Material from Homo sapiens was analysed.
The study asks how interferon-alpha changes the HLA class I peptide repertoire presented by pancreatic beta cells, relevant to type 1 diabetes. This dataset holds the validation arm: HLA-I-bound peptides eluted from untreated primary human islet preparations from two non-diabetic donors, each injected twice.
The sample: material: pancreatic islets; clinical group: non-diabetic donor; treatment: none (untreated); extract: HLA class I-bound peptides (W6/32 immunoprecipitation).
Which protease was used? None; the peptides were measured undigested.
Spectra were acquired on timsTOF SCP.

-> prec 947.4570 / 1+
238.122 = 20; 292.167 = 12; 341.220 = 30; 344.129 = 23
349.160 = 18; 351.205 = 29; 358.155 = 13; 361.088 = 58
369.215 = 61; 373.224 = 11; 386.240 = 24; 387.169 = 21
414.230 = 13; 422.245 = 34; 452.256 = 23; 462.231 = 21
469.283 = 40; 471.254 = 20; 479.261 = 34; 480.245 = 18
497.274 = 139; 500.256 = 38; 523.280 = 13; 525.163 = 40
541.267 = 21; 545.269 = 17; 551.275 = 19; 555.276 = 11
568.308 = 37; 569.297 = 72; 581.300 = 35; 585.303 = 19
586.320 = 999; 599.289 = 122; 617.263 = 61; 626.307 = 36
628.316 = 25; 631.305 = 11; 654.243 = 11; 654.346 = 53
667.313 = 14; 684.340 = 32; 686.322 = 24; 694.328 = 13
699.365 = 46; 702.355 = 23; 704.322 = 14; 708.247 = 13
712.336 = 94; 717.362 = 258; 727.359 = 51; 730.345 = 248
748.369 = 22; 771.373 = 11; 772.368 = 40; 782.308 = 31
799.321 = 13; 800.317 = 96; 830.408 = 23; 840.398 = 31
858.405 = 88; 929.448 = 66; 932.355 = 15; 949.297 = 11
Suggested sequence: TEMPGTLQA (very high)
Elemental formula: C39H66N10O15S; Calculated mass: 946.4430 Da; Precursor error: +7.1 ppm; Explained intensity: 63%; Cleavages seen: 5 of 8; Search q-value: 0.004; Source protein: Spectrin beta chain, non-erythrocytic 2 (SPTBN2, O15020); Location: 1198-1206; Protein's organism: Homo sapiens
Ions assigned: internal-PGTL (369.215); internal-MPGT (387.169); y4-H2O (414.230); y5-H2O (471.254); internal-PGTLQ (497.274); y6-H2O (568.308); y6-NH3 (569.297); y6 (586.320); b6 (617.263); a7 (702.355); b7-H2O (712.336); y7 (717.362); b7 (730.345); a8 (830.408); b8-H2O (840.398); b8 (858.405); precursor-H2O (929.448)